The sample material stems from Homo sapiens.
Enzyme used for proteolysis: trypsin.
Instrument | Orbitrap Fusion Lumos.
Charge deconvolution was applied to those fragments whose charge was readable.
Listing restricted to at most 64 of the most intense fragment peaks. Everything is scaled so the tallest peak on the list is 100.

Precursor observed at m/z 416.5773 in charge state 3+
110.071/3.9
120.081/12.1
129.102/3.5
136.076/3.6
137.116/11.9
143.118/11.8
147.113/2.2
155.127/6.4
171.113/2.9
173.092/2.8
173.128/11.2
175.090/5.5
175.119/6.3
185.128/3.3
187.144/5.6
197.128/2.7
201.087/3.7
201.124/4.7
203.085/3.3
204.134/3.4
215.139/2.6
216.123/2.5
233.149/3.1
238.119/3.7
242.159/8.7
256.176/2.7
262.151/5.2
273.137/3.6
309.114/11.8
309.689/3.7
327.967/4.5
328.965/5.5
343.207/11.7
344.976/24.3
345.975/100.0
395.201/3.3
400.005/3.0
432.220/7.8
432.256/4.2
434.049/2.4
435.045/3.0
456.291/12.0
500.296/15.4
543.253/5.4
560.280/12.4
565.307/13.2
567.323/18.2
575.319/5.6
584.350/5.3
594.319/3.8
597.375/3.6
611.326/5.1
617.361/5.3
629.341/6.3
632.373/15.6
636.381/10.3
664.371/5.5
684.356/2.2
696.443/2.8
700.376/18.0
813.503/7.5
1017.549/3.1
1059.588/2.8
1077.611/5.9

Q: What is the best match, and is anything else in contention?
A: GIK[Label:13C(6)15N(2)]EEVQLTSK[Label:13C(6)15N(2)] [almost certain, 99%]

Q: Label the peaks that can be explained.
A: 137.12 = y1-H2O, 143.12 = a2, 155.13 = y1, 171.11 = b2, 242.16 = y2, 343.21 = y3, 395.20 = internal K[Label:13C(6)15N(2)]EE, 456.29 = y4, 565.31 = b5, 567.32 = y5-NH3, 584.35 = y5, 636.38 = a6, 664.37 = b6, 1077.61 = y9

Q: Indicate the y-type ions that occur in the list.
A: y1, y2, y3, y4, y5 and y9.

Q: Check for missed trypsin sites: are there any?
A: No missed cleavages.

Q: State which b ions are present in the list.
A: b2, b5 and b6.